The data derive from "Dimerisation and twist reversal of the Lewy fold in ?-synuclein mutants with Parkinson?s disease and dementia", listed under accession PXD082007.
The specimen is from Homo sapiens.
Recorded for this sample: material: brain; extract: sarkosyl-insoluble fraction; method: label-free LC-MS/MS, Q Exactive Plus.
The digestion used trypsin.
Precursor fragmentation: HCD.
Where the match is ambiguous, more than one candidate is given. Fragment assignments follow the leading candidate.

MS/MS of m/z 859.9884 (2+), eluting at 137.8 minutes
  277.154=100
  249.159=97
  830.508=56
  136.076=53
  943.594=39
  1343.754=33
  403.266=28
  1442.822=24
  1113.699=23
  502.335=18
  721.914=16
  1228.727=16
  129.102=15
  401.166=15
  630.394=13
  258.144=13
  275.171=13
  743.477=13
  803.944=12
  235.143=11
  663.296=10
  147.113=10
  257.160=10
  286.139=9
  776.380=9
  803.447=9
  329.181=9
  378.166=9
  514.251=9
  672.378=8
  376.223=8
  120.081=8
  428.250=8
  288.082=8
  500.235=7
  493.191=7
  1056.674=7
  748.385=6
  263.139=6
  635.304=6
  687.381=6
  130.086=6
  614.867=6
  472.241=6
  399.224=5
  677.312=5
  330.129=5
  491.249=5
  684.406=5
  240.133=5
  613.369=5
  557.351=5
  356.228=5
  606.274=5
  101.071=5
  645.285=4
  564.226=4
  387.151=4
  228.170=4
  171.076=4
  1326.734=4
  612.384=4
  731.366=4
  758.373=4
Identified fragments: imm. Q 101.071, y1-18 129.102, y1-17 130.086, imm. Y 136.076, y1 147.113, internal VK 228.170, internal YV-28 235.143, a2 249.159, y2-18 257.160, y2-17 258.144, internal YV 263.139, y2 275.171, b2 277.154, internal DGL 286.139, internal DDG 288.082, internal SLQ 329.181, internal VDD 330.129, internal QVK 356.228, b3 376.223, internal YVD 378.166, internal VDDG 387.151, internal DGLI 399.224, internal DDGL 401.166, y3 403.266, internal SLQV 428.250, b4 491.249, internal YVDD 493.191, y4 502.335, y10^2 557.351, b5 606.274, y5-17 613.369, y11^2 614.867, y5 630.394, a6 635.304, b6-18 645.285, b6 663.296, y12^2 672.378, y13^2 721.914, y6 743.477, a7 748.385, b7-18 758.373, b7 776.380, y14^2 803.447, y14^2 isotope 803.944, y7 830.508, y8 943.594, y9 1056.674, y10 1113.699, y11 1228.727, y12-17 1326.734, y12 1343.754, y13 1442.822
Candidate sequences: {"IYVDDGLISLQVKQK": "almost certain"}
Elemental formula: C78H131N19O24
Monoisotopic mass: 1717.9614 Da
Mass error: +0.5 ppm
Share of listed intensity explained: 92%
Cleavages seen: 14 of 14
Observed mass: 1717.962 Da